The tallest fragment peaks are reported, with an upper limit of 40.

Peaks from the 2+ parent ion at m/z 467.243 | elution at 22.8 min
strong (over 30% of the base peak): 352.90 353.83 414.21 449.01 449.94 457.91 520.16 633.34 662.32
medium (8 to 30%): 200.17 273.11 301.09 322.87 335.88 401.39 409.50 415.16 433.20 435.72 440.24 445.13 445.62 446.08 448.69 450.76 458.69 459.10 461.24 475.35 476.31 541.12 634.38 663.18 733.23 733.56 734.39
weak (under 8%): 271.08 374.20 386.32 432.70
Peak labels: y4 (433.20); y5 +S (520.16); y6 +I (633.34); b4 (301.09); b5 +I (414.21); a4 (273.11); precursor-H2O^2 (457.91); y6 iso1 (634.38)
Best hit: SGGVISSNGR [very likely, 90%]
PTMs: none
Theoretical neutral mass: 932.4676 Da
Intensity explained: 35%
Backbone bonds with an ion: 3 of 9
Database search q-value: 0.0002
Taxon: Arabidopsis thaliana
Order not shown by the fragments: S1-V4, S7-R10

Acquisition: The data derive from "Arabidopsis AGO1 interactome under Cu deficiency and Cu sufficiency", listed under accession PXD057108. Sample organism: Arabidopsis thaliana. Sample conditions: strain: Col-0; material: seedlings; time: 12 days growth; extract: Strep-Tactin affinity purification of TST-AGO1 complexes. Digestion: trypsin. Instrument: Orbitrap Fusion (fragmentation by CID). Fragments were measured at unit resolution, so match them within 0.5 m/z.